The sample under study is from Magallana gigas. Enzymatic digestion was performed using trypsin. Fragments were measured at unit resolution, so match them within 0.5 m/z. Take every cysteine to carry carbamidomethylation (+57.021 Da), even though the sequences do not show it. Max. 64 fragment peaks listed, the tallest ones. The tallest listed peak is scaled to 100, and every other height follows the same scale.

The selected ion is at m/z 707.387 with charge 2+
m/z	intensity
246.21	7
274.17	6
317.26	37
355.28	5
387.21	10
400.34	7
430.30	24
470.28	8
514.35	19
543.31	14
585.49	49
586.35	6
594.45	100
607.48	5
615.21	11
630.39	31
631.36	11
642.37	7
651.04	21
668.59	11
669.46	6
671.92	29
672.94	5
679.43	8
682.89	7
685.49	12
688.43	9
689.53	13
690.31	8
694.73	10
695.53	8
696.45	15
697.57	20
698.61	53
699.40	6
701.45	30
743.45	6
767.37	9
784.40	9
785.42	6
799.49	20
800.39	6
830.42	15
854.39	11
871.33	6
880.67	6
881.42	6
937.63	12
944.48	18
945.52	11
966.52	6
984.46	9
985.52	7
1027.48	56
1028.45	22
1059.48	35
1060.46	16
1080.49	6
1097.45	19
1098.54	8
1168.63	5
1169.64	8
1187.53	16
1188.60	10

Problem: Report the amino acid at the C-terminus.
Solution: Arginine, R.

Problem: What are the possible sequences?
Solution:
  ILQDNEASLIAAR (almost certain, 99%)

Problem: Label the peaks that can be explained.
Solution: 246.21 y2, 317.26 y3, 355.28 b3, 430.30 y4, 470.28 b4, 543.31 y5, 585.49 y11-H2O++, 594.45 y11++, 630.39 y6, 631.36 y6 isotope, 651.04 y12++, 698.61 prec-H2O++, 701.45 y7, 767.37 b7-NH3, 784.40 b7, 830.42 y8, 854.39 b8-NH3, 871.33 b8, 944.48 y9, 945.52 y9 isotope, 966.52 b9-H2O, 984.46 b9, 985.52 b9 isotope, 1059.48 y10, 1060.46 y10 isotope, 1080.49 b10-NH3, 1097.45 b10, 1098.54 b10 isotope, 1168.63 b11, 1169.64 y11-H2O, 1187.53 y11, 1188.60 y11 isotope

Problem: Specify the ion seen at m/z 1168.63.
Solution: It is b11 at m/z 1168.63: the first 11 residues (ILQDNEASLIA), charge 1+.

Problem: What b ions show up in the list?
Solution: b3, b4, b7, b8, b9, b10 and b11.

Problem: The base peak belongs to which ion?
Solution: m/z 594.45 represents y11++, namely the last 11 residues (QDNEASLIAAR), charge 2+.

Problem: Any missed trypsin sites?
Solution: There are none.